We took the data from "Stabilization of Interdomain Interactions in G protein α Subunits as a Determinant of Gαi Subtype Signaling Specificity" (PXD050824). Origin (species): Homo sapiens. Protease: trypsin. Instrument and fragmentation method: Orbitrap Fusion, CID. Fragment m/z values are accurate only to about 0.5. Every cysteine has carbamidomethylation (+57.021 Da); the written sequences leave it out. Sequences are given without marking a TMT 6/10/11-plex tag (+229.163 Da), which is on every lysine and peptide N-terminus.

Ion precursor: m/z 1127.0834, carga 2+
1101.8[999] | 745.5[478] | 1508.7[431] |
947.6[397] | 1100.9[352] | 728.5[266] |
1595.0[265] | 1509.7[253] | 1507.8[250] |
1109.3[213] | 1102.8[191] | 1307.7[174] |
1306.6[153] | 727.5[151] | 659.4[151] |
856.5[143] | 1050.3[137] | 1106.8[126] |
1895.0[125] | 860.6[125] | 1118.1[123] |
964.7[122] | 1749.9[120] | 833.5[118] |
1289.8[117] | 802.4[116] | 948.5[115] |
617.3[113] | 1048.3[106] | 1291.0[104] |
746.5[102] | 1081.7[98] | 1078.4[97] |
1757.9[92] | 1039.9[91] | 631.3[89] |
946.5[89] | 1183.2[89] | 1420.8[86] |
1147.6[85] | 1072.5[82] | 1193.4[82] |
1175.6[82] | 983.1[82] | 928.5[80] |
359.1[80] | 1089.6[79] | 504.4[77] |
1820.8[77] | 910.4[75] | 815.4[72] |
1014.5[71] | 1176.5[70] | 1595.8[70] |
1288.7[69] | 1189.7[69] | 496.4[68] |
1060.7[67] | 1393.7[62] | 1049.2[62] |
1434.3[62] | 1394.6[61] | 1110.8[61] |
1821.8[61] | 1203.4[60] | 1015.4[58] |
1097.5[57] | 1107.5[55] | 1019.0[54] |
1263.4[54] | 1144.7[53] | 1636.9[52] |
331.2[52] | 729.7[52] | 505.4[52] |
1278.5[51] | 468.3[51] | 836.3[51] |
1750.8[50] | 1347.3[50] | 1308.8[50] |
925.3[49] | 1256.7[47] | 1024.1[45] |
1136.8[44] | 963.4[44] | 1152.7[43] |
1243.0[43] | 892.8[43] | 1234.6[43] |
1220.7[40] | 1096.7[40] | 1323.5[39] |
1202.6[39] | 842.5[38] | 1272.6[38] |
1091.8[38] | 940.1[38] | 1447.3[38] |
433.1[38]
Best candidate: EHYSSLCSLSDQLAGK 0.99
Modified residues: only the fixed ones; Molecular formula: C91[13C]8H159N23[15N]2O32S; Explained intensity: 52%; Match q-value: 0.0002; Species: Homo sapiens; Residues whose order the peaks leave open: G15-K16
Annotated peaks:
m/z 331.2: a1
m/z 359.1: b1
m/z 468.3: a2
m/z 496.4: b2
m/z 504.4: y3
m/z 631.3: a3
m/z 659.4: b3
m/z 727.5: y5-H2O
m/z 728.5: y5-NH3 or b4-H2O
m/z 745.5: y5
m/z 815.4: b5-H2O
m/z 833.5: b5
m/z 842.5: y6-H2O
m/z 860.6: y6
m/z 928.5: b6-H2O
m/z 946.5: b6
m/z 947.6: y7
m/z 948.5: y7 isotope
m/z 1060.7: y8
m/z 1089.6: b7-NH3
m/z 1106.8: b7
m/z 1118.1: precursor-H2O++
m/z 1147.6: y9
m/z 1175.6: b8-H2O
m/z 1176.5: b8-H2O isotope
m/z 1288.7: b9-H2O
m/z 1306.6: b9
m/z 1307.7: y10
m/z 1308.8: y10 isotope
m/z 1393.7: b10
m/z 1394.6: b10 isotope
m/z 1420.8: y11
m/z 1507.8: y12
m/z 1508.7: b11
m/z 1509.7: b11 isotope
m/z 1595.0: y13
m/z 1595.8: y13 isotope
m/z 1636.9: b12
m/z 1749.9: b13
m/z 1750.8: b13 isotope
m/z 1757.9: y14
m/z 1820.8: b14
m/z 1821.8: b14 isotope
m/z 1895.0: y15